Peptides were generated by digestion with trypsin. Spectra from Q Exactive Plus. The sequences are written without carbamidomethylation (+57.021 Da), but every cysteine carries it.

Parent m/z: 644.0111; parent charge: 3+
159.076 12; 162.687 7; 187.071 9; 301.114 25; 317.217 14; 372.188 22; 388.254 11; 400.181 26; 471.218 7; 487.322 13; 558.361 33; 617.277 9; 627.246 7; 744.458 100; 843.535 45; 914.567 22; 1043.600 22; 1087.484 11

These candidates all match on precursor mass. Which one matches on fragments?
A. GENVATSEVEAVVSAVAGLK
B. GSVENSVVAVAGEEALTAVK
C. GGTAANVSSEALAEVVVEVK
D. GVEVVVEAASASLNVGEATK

A
The b and y ion matches total 13 for A, 1 for B, 0 for C and 0 for D.

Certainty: 99%
Marked peaks: 159.076 a2; 187.071 b2; 301.114 b3; 317.217 y3; 372.188 a4; 388.254 y4; 400.181 b4; 471.218 b5; 487.322 y5; 558.361 y6; 744.458 y8; 843.535 y9; 914.567 y10; 1043.600 y11; 1087.484 b11